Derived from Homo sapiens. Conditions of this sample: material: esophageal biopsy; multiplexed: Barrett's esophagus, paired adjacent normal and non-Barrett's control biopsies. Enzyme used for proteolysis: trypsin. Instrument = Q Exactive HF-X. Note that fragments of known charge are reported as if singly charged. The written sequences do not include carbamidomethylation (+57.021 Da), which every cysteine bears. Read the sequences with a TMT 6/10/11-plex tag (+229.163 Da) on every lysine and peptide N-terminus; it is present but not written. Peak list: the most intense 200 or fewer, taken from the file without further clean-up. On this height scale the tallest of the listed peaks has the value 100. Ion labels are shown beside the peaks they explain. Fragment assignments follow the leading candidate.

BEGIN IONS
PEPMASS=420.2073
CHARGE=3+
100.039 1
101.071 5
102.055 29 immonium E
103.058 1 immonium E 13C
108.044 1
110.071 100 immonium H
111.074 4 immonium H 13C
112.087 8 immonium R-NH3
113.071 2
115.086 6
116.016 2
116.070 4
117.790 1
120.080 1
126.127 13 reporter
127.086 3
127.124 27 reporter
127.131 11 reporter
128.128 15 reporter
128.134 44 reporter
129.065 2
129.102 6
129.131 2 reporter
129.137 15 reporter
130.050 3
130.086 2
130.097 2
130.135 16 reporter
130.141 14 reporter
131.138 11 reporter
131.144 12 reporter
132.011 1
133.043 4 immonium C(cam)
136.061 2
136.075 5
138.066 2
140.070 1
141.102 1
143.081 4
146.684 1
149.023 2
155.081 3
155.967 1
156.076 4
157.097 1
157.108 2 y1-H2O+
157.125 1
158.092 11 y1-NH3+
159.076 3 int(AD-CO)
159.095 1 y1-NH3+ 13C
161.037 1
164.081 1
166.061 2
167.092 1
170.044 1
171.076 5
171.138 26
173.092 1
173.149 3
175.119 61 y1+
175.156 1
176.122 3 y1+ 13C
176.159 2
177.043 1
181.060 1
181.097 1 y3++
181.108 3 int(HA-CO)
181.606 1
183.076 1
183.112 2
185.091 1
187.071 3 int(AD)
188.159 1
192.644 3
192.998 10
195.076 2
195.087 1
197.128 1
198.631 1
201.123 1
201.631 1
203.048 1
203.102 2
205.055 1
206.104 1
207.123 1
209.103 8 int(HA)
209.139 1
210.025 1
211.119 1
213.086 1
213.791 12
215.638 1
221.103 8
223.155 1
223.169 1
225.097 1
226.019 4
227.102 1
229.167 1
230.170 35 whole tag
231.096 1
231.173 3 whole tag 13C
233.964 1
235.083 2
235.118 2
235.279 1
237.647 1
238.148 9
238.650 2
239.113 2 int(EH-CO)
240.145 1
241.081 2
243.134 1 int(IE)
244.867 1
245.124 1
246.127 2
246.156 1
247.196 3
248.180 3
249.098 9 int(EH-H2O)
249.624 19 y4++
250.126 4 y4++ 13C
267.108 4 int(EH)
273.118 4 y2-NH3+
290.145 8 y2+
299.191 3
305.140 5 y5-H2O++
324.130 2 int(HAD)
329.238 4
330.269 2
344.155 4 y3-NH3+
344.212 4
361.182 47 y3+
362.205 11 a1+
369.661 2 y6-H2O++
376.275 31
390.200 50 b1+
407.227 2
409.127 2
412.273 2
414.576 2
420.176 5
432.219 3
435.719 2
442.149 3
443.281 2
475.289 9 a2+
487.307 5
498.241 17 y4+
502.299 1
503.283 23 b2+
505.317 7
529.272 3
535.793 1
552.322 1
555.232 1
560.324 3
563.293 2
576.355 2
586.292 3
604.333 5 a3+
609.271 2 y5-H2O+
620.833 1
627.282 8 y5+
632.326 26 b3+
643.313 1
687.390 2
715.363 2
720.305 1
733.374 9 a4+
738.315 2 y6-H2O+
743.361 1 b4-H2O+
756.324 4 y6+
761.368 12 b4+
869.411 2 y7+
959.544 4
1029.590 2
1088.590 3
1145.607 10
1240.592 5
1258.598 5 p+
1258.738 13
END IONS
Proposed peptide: CIEEHADR
Chance of being right: 0.99
PTMs: only the fixed ones
Elemental formula: C48[13C]4H84N15[15N]O18S
Calculated monoisotopic mass: 1257.5975 Da
Error: +2.1 ppm
Intensity explained: 68%
Cleavages seen: 7 of 7
Taxon: Homo sapiens
Neutral mass: 1257.600 Da
Stretches of unproven order: none